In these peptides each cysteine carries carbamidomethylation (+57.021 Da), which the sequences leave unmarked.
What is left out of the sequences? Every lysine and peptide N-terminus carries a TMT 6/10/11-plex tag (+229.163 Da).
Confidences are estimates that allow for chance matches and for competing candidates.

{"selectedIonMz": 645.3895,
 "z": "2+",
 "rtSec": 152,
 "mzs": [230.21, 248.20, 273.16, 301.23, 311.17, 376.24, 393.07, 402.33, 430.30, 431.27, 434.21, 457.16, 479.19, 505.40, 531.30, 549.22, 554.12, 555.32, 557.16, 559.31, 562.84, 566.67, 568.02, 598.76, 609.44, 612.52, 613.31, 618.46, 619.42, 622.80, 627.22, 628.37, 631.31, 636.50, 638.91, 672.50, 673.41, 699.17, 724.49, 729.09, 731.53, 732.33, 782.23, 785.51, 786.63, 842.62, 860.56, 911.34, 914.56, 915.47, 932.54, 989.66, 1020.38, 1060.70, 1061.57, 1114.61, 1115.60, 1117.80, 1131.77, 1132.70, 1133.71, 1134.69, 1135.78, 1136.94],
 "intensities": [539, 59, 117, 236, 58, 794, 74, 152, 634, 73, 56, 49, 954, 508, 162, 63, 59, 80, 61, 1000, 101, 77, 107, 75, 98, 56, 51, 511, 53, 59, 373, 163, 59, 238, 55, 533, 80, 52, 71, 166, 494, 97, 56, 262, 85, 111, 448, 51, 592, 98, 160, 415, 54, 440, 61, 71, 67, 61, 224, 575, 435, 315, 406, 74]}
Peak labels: 376.24 y1 +K, 505.40 y2 +E, 618.46 y3 +L, 731.53 y4 +I, 860.56 y5 +E, 989.66 y6 +E, 301.23 b1 +A, 430.30 b2 +E, 559.31 b3 +E, 672.50 b4 +I, 785.51 b5 +L, 914.56 b6 +E, 842.62 y5-18, 273.16 a1, 402.33 a2, 531.30 a3, 636.50 p-18^2, 431.27 b2 M+1, 619.42 y3 M+1, 673.41 b4 M+1, 786.63 b5 M+1, 915.47 b6 M+1
Hits:
1. AEEILEK [0.85]
Modified residues: only the fixed ones
Molecular formula: C52[13C]8H102N10[15N]2O18
Calculated monoisotopic mass: 1288.7644 Da
Precursor error: +0.0 ppm
Matched intensity: 53%
Residues whose order the peaks leave open: none

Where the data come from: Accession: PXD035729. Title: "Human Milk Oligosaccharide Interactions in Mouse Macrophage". The sample comes from Mus musculus. The sample: strain: RAW 264.7; material: macrophage cells; extract: streptavidin enrichment of probe-crosslinked proteins. Protein cleavage by trypsin. Ion dissociation was performed by CID. Expect fragment mass errors of up to 0.5 m/z.